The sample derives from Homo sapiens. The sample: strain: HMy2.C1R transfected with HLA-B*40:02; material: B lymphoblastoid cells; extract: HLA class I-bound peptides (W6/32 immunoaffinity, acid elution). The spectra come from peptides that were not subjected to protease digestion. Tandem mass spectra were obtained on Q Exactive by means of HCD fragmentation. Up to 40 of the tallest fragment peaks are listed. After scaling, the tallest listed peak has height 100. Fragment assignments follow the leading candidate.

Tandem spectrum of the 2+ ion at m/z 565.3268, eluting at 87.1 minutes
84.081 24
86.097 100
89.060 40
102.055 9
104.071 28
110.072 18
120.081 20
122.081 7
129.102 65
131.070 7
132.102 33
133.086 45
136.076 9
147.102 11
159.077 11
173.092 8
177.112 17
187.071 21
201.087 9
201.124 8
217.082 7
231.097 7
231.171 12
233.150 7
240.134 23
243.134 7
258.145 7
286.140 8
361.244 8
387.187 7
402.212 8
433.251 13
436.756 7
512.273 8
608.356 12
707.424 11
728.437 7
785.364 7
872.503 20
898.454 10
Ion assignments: imm K-NH3 at 84.081, imm L/I at 86.097, imm E at 102.055, imm H at 110.072, imm F at 120.081, b2-H2O+ at 240.134, b2+ at 258.145, y3+ at 402.212, b7++ at 433.251, y7++ at 436.756, PLLFH internal at 608.356, PLLFHV internal at 707.424, b6+ at 728.437, y7+ at 872.503
Candidate: KEPLLFHVF 90%
Mods: none
Calculated mass: 1128.6332 Da
Precursor mass error: +5.2 ppm
Share of listed intensity explained: 41%
Bonds covered: 3 of 8
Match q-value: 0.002
Protein match: Transmembrane protein 53 (TMEM53, Q6P2H8)
Taxon: Homo sapiens